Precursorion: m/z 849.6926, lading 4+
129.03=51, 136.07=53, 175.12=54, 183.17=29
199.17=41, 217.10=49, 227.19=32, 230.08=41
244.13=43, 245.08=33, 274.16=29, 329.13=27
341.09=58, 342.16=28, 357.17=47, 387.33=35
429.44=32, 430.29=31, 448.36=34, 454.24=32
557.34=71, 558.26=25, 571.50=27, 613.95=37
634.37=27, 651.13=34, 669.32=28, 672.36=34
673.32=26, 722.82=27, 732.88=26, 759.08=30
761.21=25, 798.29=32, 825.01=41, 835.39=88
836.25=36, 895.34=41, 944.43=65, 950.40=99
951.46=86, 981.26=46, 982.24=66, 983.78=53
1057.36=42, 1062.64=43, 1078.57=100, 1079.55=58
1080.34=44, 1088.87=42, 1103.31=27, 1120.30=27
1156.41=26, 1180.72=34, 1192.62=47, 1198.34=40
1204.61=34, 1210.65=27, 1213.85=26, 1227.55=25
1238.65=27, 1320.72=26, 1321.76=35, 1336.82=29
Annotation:
ion	m/z
y1	175.12
y2	274.16
y3	387.33
y5	557.34
y6	672.36
y7	835.39
y8	950.40
y9	1078.57
b2	230.08
b12	1156.41
b21++	1103.31
Y immonium	136.07
y5 iso1	558.26
y7 iso1	836.25
y9 iso1	1079.55
Likeliest peptide: TQGGIEVTESPGLTHQQLLSQIQDYDGLIVR (0.90)
Formula: C147H239N41O51; Bonds covered: 11 of 30; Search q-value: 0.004; Order taken from the database: T1-Q2, G3-G12, L13-Q21, G27-L28

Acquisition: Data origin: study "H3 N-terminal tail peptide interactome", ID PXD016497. The sample is from Xenopus laevis. Sample conditions: material: egg extract; extract: biotinylated H3.3 N-terminal tail peptide pull-down, streptavidin beads. Digestion of the proteins employed trypsin. Instrument: Orbitrap Fusion (fragmentation by HCD). Fragment tolerance: 0.5 m/z.